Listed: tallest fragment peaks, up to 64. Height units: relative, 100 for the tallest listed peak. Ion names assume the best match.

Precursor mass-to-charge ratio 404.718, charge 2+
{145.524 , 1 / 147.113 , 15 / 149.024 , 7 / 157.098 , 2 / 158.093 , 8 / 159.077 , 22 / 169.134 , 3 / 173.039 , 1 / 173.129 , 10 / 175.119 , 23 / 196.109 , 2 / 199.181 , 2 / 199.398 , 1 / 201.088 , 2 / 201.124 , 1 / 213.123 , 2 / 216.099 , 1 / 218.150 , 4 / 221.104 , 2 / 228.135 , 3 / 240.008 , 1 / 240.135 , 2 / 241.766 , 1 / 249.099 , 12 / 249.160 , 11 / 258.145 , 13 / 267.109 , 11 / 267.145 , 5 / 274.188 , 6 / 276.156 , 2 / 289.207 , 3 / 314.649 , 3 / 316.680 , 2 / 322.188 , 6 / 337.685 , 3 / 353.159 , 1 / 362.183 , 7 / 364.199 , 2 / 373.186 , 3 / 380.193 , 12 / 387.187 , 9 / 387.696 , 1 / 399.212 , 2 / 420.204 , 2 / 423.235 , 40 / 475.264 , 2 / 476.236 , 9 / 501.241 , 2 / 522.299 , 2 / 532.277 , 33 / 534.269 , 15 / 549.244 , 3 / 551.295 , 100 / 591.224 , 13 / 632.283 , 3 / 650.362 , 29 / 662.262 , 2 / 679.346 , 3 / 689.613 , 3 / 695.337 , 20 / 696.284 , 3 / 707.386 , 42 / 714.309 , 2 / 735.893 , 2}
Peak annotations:
mz,ion
157.098,int(GV)
158.093,y1-NH3
159.077,b2
175.119,y1
228.135,int(VQ)
240.135,b3-H2O
258.145,b3
267.145,y4-H2O^2+
316.680,y5-H2O^2+
322.188,y2
423.235,y3
534.269,y4-NH3
551.295,y4
650.362,y5
707.386,y6
Top hit: TGVQTFR
P(correct): 99%
Monoisotopic mass: 807.4239 Da
Share of listed intensity explained: 56%
Backbone bonds with an ion: 6 of 6
Protein: Coatomer subunit alpha (Copa, Q8CIE6)
Observed mass: 807.421 Da
Stretches of unproven order: none

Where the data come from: Sample origin: Mus musculus. Sample details: material: RNA pull-down eluate from differentiated neuronal cell lysate; extract: desthiobiotinylated RNA affinity purification. The peptides come from proteins digested with trypsin. Note that the instrument was Q Exactive HF. Note that fragments of known charge are reported as if singly charged.